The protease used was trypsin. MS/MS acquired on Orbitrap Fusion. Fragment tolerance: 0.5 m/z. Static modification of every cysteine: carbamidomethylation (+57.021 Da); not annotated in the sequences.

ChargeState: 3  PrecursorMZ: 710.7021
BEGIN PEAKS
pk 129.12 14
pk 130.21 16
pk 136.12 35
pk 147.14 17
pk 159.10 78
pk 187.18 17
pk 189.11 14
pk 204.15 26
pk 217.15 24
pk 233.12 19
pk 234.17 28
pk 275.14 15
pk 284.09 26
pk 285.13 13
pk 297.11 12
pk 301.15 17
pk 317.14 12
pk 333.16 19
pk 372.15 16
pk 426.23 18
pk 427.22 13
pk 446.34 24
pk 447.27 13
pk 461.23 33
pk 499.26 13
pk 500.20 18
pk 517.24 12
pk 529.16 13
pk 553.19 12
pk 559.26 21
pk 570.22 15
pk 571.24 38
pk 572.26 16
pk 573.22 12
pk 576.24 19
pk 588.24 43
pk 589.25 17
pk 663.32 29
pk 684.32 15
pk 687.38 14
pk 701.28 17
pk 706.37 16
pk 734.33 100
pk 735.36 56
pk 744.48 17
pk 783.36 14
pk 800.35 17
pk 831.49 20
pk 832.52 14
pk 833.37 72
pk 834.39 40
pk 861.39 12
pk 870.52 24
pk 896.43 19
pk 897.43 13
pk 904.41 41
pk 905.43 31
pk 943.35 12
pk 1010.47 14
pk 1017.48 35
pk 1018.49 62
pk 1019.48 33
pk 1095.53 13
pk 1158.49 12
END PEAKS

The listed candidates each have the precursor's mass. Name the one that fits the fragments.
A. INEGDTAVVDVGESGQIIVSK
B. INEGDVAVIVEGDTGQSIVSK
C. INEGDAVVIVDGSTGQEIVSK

The answer is A. Series b and y, matched ions: 12 for A, 6 for B and 7 for C.

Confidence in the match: 99%
Fragment annotation: [(129.12, "y1-H2O"), (147.14, "y1"), (217.15, "y2-NH3"), (234.17, "y2"), (333.16, "y3"), (446.34, "y4"), (529.16, "b5"), (559.26, "y5 or y11^2"), (684.32, "b7-NH3"), (687.38, "y6"), (701.28, "b7"), (744.48, "y7"), (783.36, "b8-NH3"), (800.35, "b8"), (831.49, "y8"), (1017.48, "y10"), (1095.53, "b11-H2O")]